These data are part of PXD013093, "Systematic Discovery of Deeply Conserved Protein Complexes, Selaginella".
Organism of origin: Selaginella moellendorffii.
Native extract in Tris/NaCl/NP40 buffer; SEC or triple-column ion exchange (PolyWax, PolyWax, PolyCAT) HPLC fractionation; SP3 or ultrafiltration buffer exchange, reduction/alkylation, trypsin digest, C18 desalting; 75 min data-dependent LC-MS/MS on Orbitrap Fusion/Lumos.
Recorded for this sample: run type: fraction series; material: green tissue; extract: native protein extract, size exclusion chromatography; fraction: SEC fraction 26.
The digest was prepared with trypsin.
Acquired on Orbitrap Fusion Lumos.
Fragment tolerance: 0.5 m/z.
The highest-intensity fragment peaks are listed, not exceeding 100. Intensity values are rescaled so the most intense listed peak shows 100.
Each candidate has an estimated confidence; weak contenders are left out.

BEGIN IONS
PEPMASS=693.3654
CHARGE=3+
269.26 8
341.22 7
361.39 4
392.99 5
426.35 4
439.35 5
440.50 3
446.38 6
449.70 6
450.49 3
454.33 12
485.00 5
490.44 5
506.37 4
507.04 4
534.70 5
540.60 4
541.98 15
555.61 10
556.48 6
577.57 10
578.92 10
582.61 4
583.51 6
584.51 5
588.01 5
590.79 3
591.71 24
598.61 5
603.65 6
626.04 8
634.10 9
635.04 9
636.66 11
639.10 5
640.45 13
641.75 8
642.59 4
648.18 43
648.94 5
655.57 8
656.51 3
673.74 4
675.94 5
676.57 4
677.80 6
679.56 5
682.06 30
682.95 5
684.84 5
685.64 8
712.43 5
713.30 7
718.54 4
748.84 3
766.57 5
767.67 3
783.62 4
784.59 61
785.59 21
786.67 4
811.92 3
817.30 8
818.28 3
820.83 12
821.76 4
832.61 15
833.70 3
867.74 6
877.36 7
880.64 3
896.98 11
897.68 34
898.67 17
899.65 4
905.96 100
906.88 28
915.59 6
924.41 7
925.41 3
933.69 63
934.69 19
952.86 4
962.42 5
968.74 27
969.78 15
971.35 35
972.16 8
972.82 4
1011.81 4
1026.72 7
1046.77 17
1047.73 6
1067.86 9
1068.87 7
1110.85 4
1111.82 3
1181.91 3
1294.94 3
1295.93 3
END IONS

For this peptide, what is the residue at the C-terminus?
Arginine (R).

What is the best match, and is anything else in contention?
HMGLTDKDIVALSGGHTLGR
Posterior probability: 99%

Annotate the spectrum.
| m/z | ion |
|---|---|
| 269.26 | b2 |
| 439.35 | b4 |
| 446.38 | y4 |
| 485.00 | y10^2 |
| 578.92 | b17^3 |
| 583.51 | y5 |
| 591.71 | b11^2 |
| 640.45 | y6 |
| 648.18 | b12^2 or y19^3 |
| 655.57 | b6 |
| 656.51 | b6 13C |
| 679.56 | y7-18 |
| 783.62 | b7 |
| 784.59 | y8 |
| 785.59 | y8 13C |
| 817.30 | b16^2 |
| 820.83 | y16^2 |
| 897.68 | y9 |
| 905.96 | y18^2 |
| 968.74 | y10 |
| 969.78 | y10 13C |
| 971.35 | y19^2 |
| 1067.86 | y11 |
| 1068.87 | y11 13C |
| 1110.85 | b10 |
| 1111.82 | b10 13C |
| 1294.94 | b12 |
| 1295.93 | y13 |